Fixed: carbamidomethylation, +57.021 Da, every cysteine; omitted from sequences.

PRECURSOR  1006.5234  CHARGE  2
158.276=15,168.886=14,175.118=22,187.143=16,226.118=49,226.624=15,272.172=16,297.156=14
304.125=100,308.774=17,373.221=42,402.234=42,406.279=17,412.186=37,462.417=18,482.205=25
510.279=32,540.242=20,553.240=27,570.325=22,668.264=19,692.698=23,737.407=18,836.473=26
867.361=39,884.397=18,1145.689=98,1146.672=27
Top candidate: CLPQ(-nh3)ADQAPLVVQVHPTR
Confidence in the match: 0.70
Neutral mass: 2011.032 Da
What each peak is: 175.118 -> y1; 297.156 -> int. QAP; 373.221 -> y3; 482.205 -> b4; 510.279 -> y4; 553.240 -> b5; 668.264 -> b6; 737.407 -> y6; 836.473 -> y7; 867.361 -> b8; 1145.689 -> y10

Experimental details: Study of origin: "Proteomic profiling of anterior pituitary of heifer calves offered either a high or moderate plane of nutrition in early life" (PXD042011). The biological material was derived from Bos taurus. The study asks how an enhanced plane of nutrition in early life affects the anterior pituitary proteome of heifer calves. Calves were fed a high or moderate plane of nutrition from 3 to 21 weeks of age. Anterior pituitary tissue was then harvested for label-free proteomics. The sample: material: anterior pituitary; time: 21 weeks of age. enzyme=trypsin. Fragmentation was carried out by HCD, with Q Exactive HF as the instrument.